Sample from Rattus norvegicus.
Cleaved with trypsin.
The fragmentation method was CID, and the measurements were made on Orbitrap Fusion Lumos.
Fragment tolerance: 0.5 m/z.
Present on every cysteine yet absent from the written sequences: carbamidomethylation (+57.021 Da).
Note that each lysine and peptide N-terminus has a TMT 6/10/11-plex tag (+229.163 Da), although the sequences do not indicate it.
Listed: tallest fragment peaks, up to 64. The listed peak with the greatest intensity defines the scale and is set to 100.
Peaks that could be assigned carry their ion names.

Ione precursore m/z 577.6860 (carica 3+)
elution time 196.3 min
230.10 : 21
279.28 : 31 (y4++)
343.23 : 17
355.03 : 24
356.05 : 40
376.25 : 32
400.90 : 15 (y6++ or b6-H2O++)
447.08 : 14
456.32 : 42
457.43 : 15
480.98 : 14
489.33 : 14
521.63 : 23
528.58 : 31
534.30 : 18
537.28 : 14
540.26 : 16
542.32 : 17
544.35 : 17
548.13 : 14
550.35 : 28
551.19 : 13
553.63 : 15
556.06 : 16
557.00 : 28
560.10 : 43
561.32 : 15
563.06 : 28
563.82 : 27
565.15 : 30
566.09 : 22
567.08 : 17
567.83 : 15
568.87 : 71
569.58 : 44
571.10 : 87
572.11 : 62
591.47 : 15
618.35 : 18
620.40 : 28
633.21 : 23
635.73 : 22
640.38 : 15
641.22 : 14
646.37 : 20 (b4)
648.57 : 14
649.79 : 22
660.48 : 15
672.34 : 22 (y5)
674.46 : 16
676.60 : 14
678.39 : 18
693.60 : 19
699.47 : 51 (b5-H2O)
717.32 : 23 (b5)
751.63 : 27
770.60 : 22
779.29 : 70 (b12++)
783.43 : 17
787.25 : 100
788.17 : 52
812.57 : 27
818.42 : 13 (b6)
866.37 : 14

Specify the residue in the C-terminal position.
Arginine (R).

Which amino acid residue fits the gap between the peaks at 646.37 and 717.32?
A residue mass of 71.04, that of alanine (A), matches the observed gap of 70.95.

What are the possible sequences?
FVVAATLQDIIRR
Probability: 98%
Alternatives: nothing close

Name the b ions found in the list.
b4, b5, b6 and b12.

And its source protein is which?
Glycogen phosphorylase, muscle form (Pygm, P09812), residues 299 to 311; number of other genes with the same peptide: 2.

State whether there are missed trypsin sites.
1 left uncut: after R12.